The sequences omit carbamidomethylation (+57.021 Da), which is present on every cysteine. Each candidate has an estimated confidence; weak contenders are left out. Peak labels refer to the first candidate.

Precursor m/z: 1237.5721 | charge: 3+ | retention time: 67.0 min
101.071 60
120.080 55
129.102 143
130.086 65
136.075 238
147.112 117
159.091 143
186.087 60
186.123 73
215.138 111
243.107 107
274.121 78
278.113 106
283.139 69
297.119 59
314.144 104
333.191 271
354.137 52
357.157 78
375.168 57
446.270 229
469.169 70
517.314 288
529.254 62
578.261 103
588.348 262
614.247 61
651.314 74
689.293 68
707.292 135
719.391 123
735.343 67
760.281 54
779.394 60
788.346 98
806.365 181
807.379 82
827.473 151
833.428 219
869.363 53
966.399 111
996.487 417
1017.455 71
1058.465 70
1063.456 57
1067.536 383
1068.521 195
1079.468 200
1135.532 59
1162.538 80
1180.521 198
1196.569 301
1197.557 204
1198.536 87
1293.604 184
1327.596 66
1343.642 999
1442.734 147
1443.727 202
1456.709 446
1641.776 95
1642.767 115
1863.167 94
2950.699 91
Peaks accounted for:
m/z 101.07: imm Q
m/z 120.08: imm F
m/z 129.10: y1-H2O
m/z 130.09: y1-NH3
m/z 136.08: imm Y
m/z 147.11: y1
m/z 159.09: imm W
m/z 186.09: int. AN
m/z 186.12: int. GK
m/z 215.14: int. LT
m/z 243.11: int. NQ
m/z 274.12: int. CL
m/z 278.11: b2
m/z 314.14: int. ANQ
m/z 333.19: y2
m/z 357.16: int. CLT-H2O
m/z 375.17: int. CLT
m/z 446.27: y3
m/z 517.31: y4
m/z 578.26: b5
m/z 588.35: y5
m/z 689.29: b6-H2O
m/z 707.29: b6
m/z 719.39: y6
m/z 788.35: b7-H2O
m/z 806.37: b7
m/z 833.43: y7
m/z 966.40: b8
m/z 996.49: y8
m/z 1067.54: y9
m/z 1079.47: b9
m/z 1162.54: b10-H2O
m/z 1180.52: b10
m/z 1196.57: y10
m/z 1293.60: b11
m/z 1343.64: y11
m/z 1456.71: y12
Possible sequences:
1. YNGKDEVCLTLYGDGAANQGQIFEAYNMAALWK (confidence 90%)
Chemical formula: C165H244N42O52S2 | Calculated monoisotopic mass: 3709.7181 Da | Protein match: Pyruvate dehydrogenase E1 component subunit alpha, somatic form, mitochondrial (Pdha1, P35486) | Location: 183-215 | Protein's organism: Mus musculus | Measured neutral mass: 3709.694 Da | Order not shown by the fragments: Y1-N2, G3-D5, Y12-Q21

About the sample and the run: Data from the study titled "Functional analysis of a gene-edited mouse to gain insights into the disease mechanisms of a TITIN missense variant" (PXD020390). The sample was taken from Mus musculus. Experimental condition: material: heart. enzyme=trypsin. Instrument for these spectra: Q Exactive.